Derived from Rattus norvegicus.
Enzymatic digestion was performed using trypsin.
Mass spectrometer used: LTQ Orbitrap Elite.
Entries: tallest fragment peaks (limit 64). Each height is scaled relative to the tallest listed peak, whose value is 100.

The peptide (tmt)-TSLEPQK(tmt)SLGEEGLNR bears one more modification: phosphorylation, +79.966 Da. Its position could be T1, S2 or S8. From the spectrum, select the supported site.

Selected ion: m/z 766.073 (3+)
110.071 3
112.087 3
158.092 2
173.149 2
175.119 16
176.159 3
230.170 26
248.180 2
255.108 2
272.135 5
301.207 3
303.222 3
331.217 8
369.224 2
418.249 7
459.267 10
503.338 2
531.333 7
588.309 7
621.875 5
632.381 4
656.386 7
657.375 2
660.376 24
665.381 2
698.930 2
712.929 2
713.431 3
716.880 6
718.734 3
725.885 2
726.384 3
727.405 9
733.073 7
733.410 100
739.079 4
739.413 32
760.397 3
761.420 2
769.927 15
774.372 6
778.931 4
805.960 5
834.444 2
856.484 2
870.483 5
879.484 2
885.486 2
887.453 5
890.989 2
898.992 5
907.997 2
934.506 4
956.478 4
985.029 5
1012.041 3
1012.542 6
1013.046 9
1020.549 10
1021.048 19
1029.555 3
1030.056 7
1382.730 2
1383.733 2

Result: site S8, (tmt)-TSLEPQK(tmt)S(ph)LGEEGLNR. Judged by b2 at 418.249, b3 at 531.333 and b4 at 660.376, the fit is to S8 and not to S2. For b1 at 331.217, b2 at 418.249 and b4 at 660.376, S8 gives a match and placement on T1 gives none.

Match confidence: very strong
Peak identities: 112.087 -> immonium R-NH3; 158.092 -> y1-NH3; 175.119 -> y1; 230.170 -> whole tag; 272.135 -> y2-NH3; 303.222 -> a1; 331.217 -> b1; 418.249 -> b2; 459.267 -> y4; 503.338 -> a3; 531.333 -> b3; 588.309 -> y5; 621.875 -> b7^2; 632.381 -> a4; 656.386 -> b8-H3PO4^2; 657.375 -> y10-H3PO4^2; 660.376 -> b4; 712.929 -> b9-H3PO4^2; 713.431 -> b9-H3PO4^2+i; 733.410 -> parent-H3PO4^3; 739.413 -> b5-H2O; 760.397 -> parent-NH3^3; 769.927 -> y12-H3PO4^2; 774.372 -> y7; 805.960 -> b11-H3PO4^2; 834.444 -> y13-H3PO4^2; 870.483 -> b12-H3PO4^2; 885.486 -> b6; 887.453 -> y8; 890.989 -> y14-H3PO4^2; 898.992 -> b13-H3PO4^2; 934.506 -> y15-H3PO4^2; 956.478 -> y9-H3PO4